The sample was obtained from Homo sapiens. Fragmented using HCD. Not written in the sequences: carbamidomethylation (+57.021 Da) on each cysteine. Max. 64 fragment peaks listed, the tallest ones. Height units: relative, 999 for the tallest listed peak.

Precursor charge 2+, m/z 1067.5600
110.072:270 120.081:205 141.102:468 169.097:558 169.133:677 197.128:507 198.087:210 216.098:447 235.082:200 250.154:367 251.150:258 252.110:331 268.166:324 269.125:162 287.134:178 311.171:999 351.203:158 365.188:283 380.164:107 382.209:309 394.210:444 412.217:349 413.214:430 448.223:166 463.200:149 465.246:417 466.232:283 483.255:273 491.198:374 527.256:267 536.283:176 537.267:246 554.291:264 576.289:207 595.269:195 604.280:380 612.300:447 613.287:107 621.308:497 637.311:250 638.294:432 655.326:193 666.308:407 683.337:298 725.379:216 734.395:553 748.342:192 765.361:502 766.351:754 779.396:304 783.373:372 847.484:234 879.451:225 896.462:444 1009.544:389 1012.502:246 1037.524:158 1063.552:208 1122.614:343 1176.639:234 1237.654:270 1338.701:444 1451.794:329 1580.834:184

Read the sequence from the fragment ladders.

For precursor m/z 1067.5600 and charge 2+: neutral mass 2133.105 Da.

y series from the C-terminal end, starting value H2O + H+ (19.018):
y ion 413.214: +394.196 = residues left unassigned
y ion 527.256: +114.042 = N
y ion 655.326: +128.070 = Q
y ion 783.373: +128.047 = Q
y ion 896.462: +113.089 = L/I
y ion 1009.544: +113.082 = L/I
y ion 1122.614: +113.070 = L/I
y ion 1237.654: +115.040 = D
y ion 1338.701: +101.047 = T
y ion 1451.794: +113.093 = L/I
y ion 1580.834: +129.040 = E
MH+ minus the last y ion: 553.28 = residues left unassigned

Reading the b ions from the N-terminus, with a proton (1.007) as the start:
b2 169.097: +168.090 = a gap that fits A + P (order open)
b3 268.166: +99.069 = V
b4 382.209: +114.043 = N
b5 483.255: +101.046 = T
b6 554.291: +71.036 = A
b7 683.337: +129.046 = E
b ion 1012.502: +329.165 = residues left unassigned

The steps fix [168.090]VNTAELTDLLLQQN[394.196], where a mass stands for residues that they leave open. I and L are not distinguished.

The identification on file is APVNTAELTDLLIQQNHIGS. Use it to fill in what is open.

AP weighs 168.090, for the gap of 168.090.
HIGS weighs 394.196, for the gap of 394.196.
The whole peptide comes to 2133.107 Da, against 2133.105 measured.

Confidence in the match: confident
Annotated peaks: [(311.171, "internal PVN"), (766.351, "y(7)-NH3"), (169.133, "internal PV-CO"), (169.097, "b(2)"), (197.128, "internal PV"), (765.361, "y(7)-H2O"), (141.102, "a(2)"), (612.300, "internal PVNTAE"), (216.098, "internal NT"), (896.462, "y(8)"), (1338.701, "y(12)"), (638.294, "y(6)-NH3"), (413.214, "y(4)"), (465.246, "b(5)-H2O"), (666.308, "b(7)-NH3"), (1009.544, "y(9)"), (783.373, "y(7)"), (250.154, "b(3)-H2O"), (412.217, "internal PVNT"), (1122.614, "y(10)"), (252.110, "internal NH"), (1451.794, "y(13)"), (268.166, "b(3)"), (382.209, "b(4)"), (779.396, "b(8)-NH3"), (683.337, "b(7)"), (365.188, "b(4)-NH3"), (466.232, "b(5)-NH3"), (483.255, "b(5)"), (1237.654, "y(11)"), (110.072, "Imm-H"), (527.256, "y(5)"), (554.291, "b(6)"), (251.150, "internal HI"), (637.311, "y(6)-H2O"), (1012.502, "b(10)"), (537.267, "b(6)-NH3"), (879.451, "b(9)-H2O"), (198.087, "internal NT-H2O"), (655.326, "y(6)"), (1580.834, "y(14)"), (287.134, "internal NTA"), (536.283, "b(6)-H2O"), (269.125, "internal NTA-H2O")]